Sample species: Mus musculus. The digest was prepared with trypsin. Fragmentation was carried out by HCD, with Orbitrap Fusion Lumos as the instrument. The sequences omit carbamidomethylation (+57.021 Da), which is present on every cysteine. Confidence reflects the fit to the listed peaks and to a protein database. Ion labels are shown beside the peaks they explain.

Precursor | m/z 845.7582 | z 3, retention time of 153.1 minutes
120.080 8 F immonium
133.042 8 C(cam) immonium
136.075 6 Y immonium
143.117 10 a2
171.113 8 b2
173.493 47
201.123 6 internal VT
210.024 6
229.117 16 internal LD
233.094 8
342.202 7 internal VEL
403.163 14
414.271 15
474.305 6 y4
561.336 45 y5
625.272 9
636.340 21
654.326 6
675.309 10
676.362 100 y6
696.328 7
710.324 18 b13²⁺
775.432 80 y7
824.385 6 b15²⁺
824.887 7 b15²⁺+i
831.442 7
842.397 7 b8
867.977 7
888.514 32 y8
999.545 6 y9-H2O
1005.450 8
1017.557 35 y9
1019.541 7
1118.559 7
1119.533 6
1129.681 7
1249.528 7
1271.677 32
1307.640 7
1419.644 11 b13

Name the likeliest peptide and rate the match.
#1 AVCGFHLGYLDGEVELVN(+0.98)SVVTR (near certain, 99%)

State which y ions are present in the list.
y4, y5, y6, y7, y8 and y9.